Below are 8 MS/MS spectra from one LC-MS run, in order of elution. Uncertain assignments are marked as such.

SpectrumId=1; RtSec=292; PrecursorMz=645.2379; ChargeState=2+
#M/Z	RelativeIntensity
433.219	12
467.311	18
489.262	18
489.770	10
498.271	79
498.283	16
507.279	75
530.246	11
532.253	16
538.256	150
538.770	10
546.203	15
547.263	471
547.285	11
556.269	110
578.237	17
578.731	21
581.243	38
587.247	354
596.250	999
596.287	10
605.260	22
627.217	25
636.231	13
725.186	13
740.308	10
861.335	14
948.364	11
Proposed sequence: KRS(ph)IS(ph)ESS(ph)R (confidence 40%) / KRS(ph)ISES(ph)S(ph)R (confidence 15%) / KRS(ph)IS(ph)ES(ph)SR (confidence 10%) / anything else (confidence 35%)
The site of the modification is ambiguous.
Neutral mass: 1288.461 Da
Fragment ions for the first candidate:
  596.25 precursor-H3PO4++
  627.22 y(5)-H3PO4
  467.31 b(4)-H3PO4
  861.34 b(6)
  725.19 y(5)
  636.23 precursor-H2O++
  547.29 b(4)-H2O
  948.36 b(7)
  740.31 y(6)-H3PO4

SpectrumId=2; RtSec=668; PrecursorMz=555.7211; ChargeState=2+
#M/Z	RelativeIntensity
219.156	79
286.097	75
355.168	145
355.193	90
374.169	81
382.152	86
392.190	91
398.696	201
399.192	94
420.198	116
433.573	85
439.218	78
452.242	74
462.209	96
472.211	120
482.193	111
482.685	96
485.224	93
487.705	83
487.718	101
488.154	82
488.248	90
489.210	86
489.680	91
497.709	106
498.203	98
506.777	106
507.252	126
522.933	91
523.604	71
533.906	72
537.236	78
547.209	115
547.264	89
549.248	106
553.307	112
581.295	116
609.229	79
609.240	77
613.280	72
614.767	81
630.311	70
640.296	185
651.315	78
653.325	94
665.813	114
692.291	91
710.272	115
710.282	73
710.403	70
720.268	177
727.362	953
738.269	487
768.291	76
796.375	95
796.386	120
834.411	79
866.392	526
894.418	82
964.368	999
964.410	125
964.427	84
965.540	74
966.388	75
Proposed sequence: SES(ph)PKEPEQ (confidence 98%)
Calculated mass: 1109.4278 Da
Neutral mass: 1109.428 Da
Order taken from the database: S1-S3, P7-E8
Fragment ions:
  964.37 b(8)
  727.36 y(6)
  866.39 b(8)-H3PO4
  738.27 b(6)
  398.70 y(7)-H3PO4++
  640.30 b(6)-H3PO4
  720.27 b(6)-H2O
  796.39 y(7)-H3PO4
  581.30 int. PKEPE
  547.21 precursor-NH3++
  710.27 a(6)
  482.69 b(8)++
  609.23 b(5)
  613.28 y(5)-NH3
  630.31 y(5)

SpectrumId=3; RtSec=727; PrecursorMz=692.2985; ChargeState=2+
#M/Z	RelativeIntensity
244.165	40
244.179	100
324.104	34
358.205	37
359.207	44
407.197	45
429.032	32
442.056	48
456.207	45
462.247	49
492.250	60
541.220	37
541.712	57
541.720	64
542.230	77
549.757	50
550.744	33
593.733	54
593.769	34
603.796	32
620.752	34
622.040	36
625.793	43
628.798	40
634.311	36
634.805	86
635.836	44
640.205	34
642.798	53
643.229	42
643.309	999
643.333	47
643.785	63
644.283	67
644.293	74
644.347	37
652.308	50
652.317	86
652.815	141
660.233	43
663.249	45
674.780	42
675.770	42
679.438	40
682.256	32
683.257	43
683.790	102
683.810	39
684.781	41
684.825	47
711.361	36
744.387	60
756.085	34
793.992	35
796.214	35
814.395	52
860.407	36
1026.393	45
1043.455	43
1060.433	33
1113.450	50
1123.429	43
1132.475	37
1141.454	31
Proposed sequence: RNSS(ph)DSAIDNPK (confidence 25%) / RNS(ph)SDSAIDNPK (confidence 20%) / anything else (confidence 55%)
The site of the modification is ambiguous.
Neutral mass: 1382.582 Da
Fragment ions for the first candidate:
  643.31 precursor-H3PO4++
  683.79 precursor-NH3++
  542.23 b(5)-H3PO4
  744.39 y(7)
  1113.45 y(10)
  407.20 b(8)-H3PO4++
  456.21 y(4)-NH3
  1026.39 b(9)
  244.17 y(2)
  358.21 y(3)
  640.21 b(5)

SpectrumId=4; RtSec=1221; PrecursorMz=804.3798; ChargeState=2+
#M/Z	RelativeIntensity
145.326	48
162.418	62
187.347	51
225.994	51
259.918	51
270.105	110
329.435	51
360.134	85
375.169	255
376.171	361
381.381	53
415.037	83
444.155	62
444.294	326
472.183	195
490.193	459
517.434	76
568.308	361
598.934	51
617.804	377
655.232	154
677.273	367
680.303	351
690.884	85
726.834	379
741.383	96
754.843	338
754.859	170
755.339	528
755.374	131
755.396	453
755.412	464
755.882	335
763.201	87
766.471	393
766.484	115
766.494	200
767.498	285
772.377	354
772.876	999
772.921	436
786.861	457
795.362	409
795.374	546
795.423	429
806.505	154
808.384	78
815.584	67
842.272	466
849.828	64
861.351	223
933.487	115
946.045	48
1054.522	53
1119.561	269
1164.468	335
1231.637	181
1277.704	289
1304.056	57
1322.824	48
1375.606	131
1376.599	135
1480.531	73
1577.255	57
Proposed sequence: no confident match
Neutral mass: 1606.745 Da

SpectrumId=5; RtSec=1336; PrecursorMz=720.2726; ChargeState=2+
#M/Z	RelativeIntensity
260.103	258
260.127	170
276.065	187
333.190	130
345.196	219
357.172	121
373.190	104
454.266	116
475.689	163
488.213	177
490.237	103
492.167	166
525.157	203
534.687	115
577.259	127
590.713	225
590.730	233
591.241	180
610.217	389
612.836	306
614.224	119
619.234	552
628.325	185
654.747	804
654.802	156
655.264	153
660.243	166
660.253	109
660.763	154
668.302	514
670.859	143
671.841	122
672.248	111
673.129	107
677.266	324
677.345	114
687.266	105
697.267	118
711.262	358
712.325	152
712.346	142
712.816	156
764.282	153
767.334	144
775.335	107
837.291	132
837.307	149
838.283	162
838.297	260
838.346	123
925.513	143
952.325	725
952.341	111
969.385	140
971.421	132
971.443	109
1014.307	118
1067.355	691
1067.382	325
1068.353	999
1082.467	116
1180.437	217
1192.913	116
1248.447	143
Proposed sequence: MAGIDDC(cam)Y(ph)TSAR (confidence 90%) / MAGIDDC(cam)YT(ph)SAR (confidence 5%)
The site of the modification is ambiguous.
Calculated mass: 1438.5258 Da
Neutral mass: 1438.531 Da
Order taken from the database: Y8-T9, S10-R12
Fragment ions for the first candidate:
  654.75 y(11)++
  952.33 y(7)
  1067.36 y(8)
  619.23 y(10)++
  610.22 y(10)-H2O++
  711.26 precursor-H2O++
  677.27 y(5)
  260.10 b(3)
  590.71 y(9)++
  345.20 a(4)
  1180.44 y(9)
  488.21 b(5)
  660.24 y(5)-NH3
  837.29 y(6)
  333.19 y(3)
  373.19 b(4)

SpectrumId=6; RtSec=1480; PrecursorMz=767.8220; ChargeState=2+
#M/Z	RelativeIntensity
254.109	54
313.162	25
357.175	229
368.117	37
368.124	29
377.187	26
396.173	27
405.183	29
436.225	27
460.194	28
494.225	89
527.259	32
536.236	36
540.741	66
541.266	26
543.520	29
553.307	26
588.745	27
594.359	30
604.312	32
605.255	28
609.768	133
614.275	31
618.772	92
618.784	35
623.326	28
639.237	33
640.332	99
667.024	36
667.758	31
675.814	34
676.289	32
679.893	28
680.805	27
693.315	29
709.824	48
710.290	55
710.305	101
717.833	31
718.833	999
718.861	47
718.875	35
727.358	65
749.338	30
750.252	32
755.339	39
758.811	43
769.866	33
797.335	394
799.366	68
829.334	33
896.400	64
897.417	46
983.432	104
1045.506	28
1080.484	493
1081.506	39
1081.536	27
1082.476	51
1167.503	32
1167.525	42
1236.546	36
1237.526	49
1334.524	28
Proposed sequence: SIS(ph)SPSVSSETMDK (confidence 90%) / SISS(ph)PSVSSETMDK (confidence 10%)
The site of the modification is ambiguous.
Calculated mass: 1533.6270 Da
Neutral mass: 1533.629 Da
Order taken from the database: S1-I2, S9-E10, T11-K14
Fragment ions for the first candidate:
  718.83 precursor-H3PO4++
  1080.48 y(10)
  797.34 y(7)
  357.18 b(4)-H3PO4
  983.43 y(9)
  710.31 y(6)
  640.33 b(7)-H3PO4
  618.77 y(12)-H3PO4++
  494.23 y(4)
  540.74 y(10)++
  727.36 b(8)-H3PO4
  896.40 y(8)
  758.81 precursor-H2O++
  1167.53 y(11)
  1236.55 y(12)-H3PO4
  639.24 b(6)
  667.76 y(12)++
  368.12 b(3)
  1334.52 y(12)
  605.26 y(5)-H2O
  541.27 b(6)-H3PO4

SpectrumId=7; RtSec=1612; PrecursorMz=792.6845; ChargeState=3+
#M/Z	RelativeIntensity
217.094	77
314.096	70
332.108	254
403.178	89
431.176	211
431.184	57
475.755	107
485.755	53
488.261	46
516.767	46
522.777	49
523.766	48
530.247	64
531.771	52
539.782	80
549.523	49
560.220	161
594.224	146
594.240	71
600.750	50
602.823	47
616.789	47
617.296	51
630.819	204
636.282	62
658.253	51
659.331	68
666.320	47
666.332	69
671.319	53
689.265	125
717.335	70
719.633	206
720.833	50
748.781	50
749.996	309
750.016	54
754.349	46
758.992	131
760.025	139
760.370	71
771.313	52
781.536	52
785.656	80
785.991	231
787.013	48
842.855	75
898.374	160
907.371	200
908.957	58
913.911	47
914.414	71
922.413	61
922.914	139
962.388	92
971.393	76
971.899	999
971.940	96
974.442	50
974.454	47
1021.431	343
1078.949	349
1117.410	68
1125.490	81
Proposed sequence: GAPGLAHLQESQAGS(ph)DTDVEEGK (confidence 30%) / GAPGLAHLQESQAGSDT(ph)DVEEGK (confidence 20%) / anything else (confidence 50%)
The site of the modification is ambiguous.
Neutral mass: 2375.032 Da
Fragment ions for the first candidate:
  750.00 y(21)+++
  630.82 b(13)++
  594.22 y(11)++
  760.03 precursor-H3PO4+++
  659.33 b(14)++
  658.25 y(12)++
  787.01 precursor-NH3+++

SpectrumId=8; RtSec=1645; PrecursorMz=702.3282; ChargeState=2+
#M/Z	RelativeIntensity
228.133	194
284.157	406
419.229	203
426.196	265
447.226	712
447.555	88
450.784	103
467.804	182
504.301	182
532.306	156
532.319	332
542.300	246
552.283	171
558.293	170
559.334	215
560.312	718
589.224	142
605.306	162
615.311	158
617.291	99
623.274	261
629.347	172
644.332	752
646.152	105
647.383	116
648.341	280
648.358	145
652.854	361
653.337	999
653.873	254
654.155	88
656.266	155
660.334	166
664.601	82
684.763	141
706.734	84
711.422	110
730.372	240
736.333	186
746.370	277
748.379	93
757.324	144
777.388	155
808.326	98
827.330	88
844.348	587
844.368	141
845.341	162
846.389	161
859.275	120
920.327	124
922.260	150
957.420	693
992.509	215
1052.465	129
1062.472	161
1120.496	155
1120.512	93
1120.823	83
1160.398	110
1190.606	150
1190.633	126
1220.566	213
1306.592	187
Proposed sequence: PSVYLSTPSSAS(ph)K (confidence 40%) / PSVYLSTPSS(ph)ASK (confidence 35%) / PSVYLSTPS(ph)SASK (confidence 25%)
The site of the modification is ambiguous.
Neutral mass: 1402.642 Da
Fragment ions for the first candidate:
  653.34 precursor-H3PO4++
  560.31 b(5)
  447.23 b(4)
  957.42 y(9)
  844.35 y(8)
  284.16 b(3)
  746.37 y(8)-H3PO4
  542.30 b(5)-H2O
  730.37 b(7)-H2O
  419.23 a(4)
  1306.59 y(12)
  558.29 y(6)-H3PO4
  656.27 y(6)
  1120.50 y(10)
  757.32 y(7)
  748.38 b(7)
  827.33 y(8)-NH3

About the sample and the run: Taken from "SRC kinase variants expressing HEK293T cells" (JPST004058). Organism of origin: Homo sapiens. The sample: strain: HEK293T; material: cell lysate; extract: TiO2 phosphopeptide enrichment. Digestion was done with trypsin.